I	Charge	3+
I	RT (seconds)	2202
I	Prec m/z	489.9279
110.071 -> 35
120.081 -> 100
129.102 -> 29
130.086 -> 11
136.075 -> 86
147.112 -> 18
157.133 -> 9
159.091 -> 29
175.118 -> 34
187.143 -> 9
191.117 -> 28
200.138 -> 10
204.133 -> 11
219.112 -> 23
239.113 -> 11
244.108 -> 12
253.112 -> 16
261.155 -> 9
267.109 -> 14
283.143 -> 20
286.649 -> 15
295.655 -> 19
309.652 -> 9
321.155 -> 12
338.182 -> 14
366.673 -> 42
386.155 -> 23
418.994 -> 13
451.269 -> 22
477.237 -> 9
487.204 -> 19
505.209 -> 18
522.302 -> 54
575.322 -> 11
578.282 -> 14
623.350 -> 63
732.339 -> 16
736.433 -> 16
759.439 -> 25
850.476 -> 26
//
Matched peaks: 175.118 -> y1 +R, 338.182 -> y2 +Y, 451.269 -> y3 +L, 522.302 -> y4 +A, 623.350 -> y5 +T, 736.433 -> y6 +L, 850.476 -> y7 +N, 267.109 -> b2 +HE, 505.209 -> b4 +HT, 253.112 -> b4++, 309.652 -> b5++ +L, 732.339 -> b6 +N, 366.673 -> b6++, 321.155 -> y2-NH3, 386.155 -> b3-H2O, 487.204 -> b4-H2O, 244.108 -> b4-H2O++, 239.113 -> a2, 110.071 -> immonium H, 136.075 -> immonium Y
Match: HEHTLNLTALYR [confident]
Formula: C65H102N20O19
Calculated monoisotopic mass: 1466.7630 Da
Error: -0.8 ppm
Intensity explained: 57%
Residues the ladder does not order: H1-E2, H3-T4

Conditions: The peptides come from proteins digested with trypsin. The instrument was Q Exactive HF.